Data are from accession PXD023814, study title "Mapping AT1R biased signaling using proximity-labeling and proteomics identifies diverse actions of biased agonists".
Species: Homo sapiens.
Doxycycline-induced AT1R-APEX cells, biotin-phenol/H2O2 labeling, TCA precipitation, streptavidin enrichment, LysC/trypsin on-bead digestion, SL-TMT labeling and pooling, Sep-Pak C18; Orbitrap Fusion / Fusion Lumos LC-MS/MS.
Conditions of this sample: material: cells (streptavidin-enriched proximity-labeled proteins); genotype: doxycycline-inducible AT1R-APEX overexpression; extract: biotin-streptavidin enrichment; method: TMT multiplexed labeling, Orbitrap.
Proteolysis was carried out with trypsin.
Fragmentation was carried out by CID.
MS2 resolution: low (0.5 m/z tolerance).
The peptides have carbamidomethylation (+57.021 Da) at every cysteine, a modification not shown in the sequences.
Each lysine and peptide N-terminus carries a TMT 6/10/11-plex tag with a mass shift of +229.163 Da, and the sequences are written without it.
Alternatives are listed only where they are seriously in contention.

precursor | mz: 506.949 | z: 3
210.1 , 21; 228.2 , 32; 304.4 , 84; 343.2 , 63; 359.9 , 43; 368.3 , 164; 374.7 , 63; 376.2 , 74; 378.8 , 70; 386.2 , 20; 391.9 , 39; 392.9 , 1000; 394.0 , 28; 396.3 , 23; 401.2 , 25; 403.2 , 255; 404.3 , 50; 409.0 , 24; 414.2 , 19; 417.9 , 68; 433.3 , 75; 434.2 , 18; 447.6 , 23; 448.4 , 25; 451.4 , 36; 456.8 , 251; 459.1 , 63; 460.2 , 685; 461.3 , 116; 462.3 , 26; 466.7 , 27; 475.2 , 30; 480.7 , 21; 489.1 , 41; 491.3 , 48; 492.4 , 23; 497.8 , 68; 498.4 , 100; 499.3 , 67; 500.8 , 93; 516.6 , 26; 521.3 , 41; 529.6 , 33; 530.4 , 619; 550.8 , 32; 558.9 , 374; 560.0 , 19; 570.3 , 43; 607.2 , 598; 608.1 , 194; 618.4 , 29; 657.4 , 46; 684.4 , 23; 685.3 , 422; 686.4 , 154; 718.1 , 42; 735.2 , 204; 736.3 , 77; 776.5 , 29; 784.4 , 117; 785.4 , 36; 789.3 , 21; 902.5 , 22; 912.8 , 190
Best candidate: VAVADVQFGPMR (prob. 0.99)
PTMs: only the fixed ones
Molecular formula: C65[13C]4H112N17[15N]O18S
Bond coverage: 6 of 11
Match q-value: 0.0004
Precursor neutral mass: 1517.825 Da
Order not shown by the fragments: V1-A4, P10-R12
Peak identities: 304.4 y5++ | 368.3 y6++ | 392.9 b6++ | 403.2 y3+ | 404.3 y3+ M+1 | 456.8 b7++ | 460.2 y4+ | 461.3 y4+ M+1 | 475.2 y8++ | 500.8 precursor-H2O+++ | 530.4 b8++ | 558.9 b9++ | 570.3 b4+ | 607.2 y5+ | 608.1 y5+ M+1 | 685.3 b5+ | 686.4 b5+ M+1 | 735.2 y6+ | 736.3 y6+ M+1 | 784.4 b6+ | 785.4 b6+ M+1